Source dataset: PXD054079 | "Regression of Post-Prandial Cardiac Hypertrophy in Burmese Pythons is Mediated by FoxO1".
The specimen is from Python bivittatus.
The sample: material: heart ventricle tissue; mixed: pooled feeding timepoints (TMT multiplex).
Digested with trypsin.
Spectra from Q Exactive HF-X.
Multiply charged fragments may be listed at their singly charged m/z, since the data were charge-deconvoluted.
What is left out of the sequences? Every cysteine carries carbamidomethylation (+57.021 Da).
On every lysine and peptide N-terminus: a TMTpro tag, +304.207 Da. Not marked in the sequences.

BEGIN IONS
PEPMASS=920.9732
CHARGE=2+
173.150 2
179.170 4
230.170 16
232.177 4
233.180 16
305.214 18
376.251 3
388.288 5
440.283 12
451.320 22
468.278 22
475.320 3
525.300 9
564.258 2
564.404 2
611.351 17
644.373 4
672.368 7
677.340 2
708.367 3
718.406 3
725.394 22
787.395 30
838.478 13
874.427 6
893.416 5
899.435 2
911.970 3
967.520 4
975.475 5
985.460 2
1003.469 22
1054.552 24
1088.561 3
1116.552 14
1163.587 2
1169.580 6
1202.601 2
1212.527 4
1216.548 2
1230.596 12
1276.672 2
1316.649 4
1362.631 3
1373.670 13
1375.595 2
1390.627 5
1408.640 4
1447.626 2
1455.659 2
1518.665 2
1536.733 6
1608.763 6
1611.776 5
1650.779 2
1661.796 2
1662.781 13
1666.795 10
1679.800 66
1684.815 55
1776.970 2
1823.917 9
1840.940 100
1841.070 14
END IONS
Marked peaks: {"305.214": "cleaved tag", "440.283": "a1", "451.320": "y1", "468.278": "b1", "525.300": "b2", "611.351": "y2", "644.373": "a3", "672.368": "b3", "708.367": "y3-NH3", "725.394": "y3", "787.395": "b4", "838.478": "y4", "874.427": "b5", "911.970": "p-H2O^2", "967.520": "y5", "975.475": "a6", "985.460": "b6-H2O", "1003.469": "b6", "1054.552": "y6", "1088.561": "a7", "1116.552": "b7", "1169.580": "y7", "1202.601": "a8", "1230.596": "b8", "1316.649": "y8", "1362.631": "a9", "1373.670": "y9", "1390.627": "b9", "1840.940": "p"}
Potential peptides: {"YGFDSELNCK": "near certain"}
Mods: only the fixed ones; Matched intensity: 59%; Bond coverage: 9 of 9; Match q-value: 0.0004; Protein: Pigment epithelium-derived factor (SERPINF1, A0A9F2REC2); Neutral mass: 1839.932 Da